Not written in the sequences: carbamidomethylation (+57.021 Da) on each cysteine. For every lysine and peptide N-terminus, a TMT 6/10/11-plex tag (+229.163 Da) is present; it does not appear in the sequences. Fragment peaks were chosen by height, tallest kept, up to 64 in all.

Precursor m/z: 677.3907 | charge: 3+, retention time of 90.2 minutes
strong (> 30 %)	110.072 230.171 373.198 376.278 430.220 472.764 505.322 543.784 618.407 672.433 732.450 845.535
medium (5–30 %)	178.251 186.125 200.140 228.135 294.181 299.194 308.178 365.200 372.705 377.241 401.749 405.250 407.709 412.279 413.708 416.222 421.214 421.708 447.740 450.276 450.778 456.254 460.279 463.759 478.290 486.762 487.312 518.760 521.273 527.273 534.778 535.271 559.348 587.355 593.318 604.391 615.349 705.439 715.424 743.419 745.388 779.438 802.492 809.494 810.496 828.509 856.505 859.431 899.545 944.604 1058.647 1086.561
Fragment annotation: no assignments
ID: unknown

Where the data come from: This one is from Desulfitobacterium hafniense DCB-2. Recorded for this sample: strain: DCB-2; material: cells; extract: OFF-Gel peptide fraction; fraction: 09. Protein digestion was performed with trypsin. MS2 spectra: HCD, acquired on Orbitrap Fusion Lumos.